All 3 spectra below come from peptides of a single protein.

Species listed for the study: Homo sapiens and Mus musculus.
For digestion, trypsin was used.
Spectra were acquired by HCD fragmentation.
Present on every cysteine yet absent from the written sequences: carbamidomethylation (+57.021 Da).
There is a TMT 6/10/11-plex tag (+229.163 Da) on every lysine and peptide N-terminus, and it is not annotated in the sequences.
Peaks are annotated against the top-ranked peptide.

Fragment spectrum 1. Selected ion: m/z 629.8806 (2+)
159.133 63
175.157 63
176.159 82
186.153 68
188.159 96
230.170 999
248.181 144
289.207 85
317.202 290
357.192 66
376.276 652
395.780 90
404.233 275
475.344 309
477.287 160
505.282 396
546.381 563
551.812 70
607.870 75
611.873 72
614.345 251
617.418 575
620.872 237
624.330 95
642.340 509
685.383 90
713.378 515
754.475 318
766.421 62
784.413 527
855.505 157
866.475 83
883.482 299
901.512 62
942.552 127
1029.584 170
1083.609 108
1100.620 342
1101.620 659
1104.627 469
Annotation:
- tag ion, 230.170
- a1, 289.207
- b1, 317.202
- b5(2+), 357.192
- y1, 376.276
- b2, 404.233
- y2, 475.344
- a3, 477.287
- b3, 505.282
- y3, 546.381
- a4, 614.345
- y4, 617.418
- prec-H2O(2+), 620.872
- b4-H2O, 624.330
- b4, 642.340
- a5, 685.383
- b5, 713.378
- y5, 754.475
- b6, 784.413
- b7, 883.482
- y7, 942.552
Possible sequences:
1. SSTHAAVK, almost certain

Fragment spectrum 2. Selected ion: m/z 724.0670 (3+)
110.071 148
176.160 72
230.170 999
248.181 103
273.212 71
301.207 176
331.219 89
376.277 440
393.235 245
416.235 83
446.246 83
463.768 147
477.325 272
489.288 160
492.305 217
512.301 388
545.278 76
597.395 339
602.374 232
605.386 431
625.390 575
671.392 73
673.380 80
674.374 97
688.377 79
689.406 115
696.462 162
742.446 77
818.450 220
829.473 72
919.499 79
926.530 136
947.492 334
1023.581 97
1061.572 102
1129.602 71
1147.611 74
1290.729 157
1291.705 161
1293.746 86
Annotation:
- imm. H, 110.071
- tag ion, 230.170
- a1, 273.212
- b1, 301.207
- y1, 376.277
- y6(2+), 463.768
- y2, 477.325
- b3, 489.288
- y7(2+), 512.301
- b4, 602.374
- y3, 605.386
- b5-H2O, 671.392
- b5, 689.406
- y4, 742.446
- b6, 818.450
- y5, 829.473
- a7, 919.499
- y6, 926.530
- b7, 947.492
- y7, 1023.581
- b9-H2O, 1129.602
- b9, 1147.611
Possible sequences:
1. ASTLSEELSPPSHQTK, highly likely

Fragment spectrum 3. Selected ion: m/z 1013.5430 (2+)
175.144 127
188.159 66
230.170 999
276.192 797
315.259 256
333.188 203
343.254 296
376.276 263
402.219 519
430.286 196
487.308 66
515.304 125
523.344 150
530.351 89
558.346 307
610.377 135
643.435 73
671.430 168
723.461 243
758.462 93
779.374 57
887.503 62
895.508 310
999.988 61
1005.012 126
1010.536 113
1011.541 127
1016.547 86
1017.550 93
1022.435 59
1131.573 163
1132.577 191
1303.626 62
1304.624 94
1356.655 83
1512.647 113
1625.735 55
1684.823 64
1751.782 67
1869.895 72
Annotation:
- tag ion, 230.170
- a1, 315.259
- b1, 343.254
- y1, 376.276
- b2, 430.286
- y2, 523.344
- a3, 530.351
- b3, 558.346
- y3, 610.377
- a4, 643.435
- b4, 671.430
- y4, 723.461
- b5, 758.462
- b6, 887.503
- y6, 895.508
- y7, 1010.536
- y7 13C, 1011.541
- b7, 1016.547
- b7 13C, 1017.550
- b8, 1131.573
- b8 13C, 1132.577
- b10, 1303.626
- b10 13C, 1304.624
Possible sequences:
1. ISQLSEEN[+0.9840]GDLSFK, almost certain

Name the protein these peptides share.
Nuclear mitotic apparatus protein 1 (Numa1, E9Q7G0, Mus musculus).